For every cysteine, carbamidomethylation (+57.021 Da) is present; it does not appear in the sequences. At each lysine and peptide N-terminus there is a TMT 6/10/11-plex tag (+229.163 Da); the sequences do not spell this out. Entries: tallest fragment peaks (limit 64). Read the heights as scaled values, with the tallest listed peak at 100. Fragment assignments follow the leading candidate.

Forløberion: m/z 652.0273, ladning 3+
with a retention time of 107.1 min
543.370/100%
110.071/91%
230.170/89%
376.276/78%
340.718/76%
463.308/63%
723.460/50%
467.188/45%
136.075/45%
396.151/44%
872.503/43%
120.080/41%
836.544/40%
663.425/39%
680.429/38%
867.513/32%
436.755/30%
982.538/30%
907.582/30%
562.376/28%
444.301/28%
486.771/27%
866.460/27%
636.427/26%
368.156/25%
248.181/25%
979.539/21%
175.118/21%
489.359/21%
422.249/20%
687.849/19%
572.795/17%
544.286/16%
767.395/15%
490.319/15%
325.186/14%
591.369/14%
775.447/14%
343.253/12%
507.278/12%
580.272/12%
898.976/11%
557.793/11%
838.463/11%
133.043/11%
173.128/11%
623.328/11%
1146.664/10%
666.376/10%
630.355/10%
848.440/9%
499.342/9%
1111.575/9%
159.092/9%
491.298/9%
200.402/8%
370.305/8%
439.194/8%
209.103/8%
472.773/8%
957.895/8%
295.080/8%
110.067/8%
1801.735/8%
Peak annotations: H immonium at 110.071, F immonium at 120.080, Y immonium at 136.075, tag ion at 230.170, b4 2+ at 340.718, b1 at 343.253, y1 at 376.276, b5 2+ at 422.249, b2 at 444.301, y2 at 463.308, b6 2+ at 486.771, b3 at 543.370, b7 2+ at 544.286, y3 at 562.376, b8 2+ at 572.795, y4 at 663.425, b4 at 680.429, b10-H2O 2+ at 687.849, y6 at 867.513, y7 at 982.538, y8 at 1111.575
Best candidate: LTVHYEN[Deamidated]GFTVSK - 99%
Molecular formula: C84[13C]8H142N18[15N]2O26
Calculated monoisotopic mass: 1953.0613 Da
Precursor mass error: -0.6 ppm
Share of listed intensity explained: 55%
Protein: Syntrophin beta 2 (SNTB2, A0ABI7WBV6)
Measured neutral mass: 1953.060 Da
Order taken from the database: none

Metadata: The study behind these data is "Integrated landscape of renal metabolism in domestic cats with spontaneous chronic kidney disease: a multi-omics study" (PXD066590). The analysed material came from Felis catus. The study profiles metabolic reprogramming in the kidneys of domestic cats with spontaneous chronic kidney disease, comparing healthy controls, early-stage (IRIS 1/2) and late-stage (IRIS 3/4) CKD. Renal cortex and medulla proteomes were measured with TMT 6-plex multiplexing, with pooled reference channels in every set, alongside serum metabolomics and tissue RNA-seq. Conditions of this sample: material: kidney medulla. The peptides result from digestion with trypsin. Spectra from Orbitrap Fusion Lumos.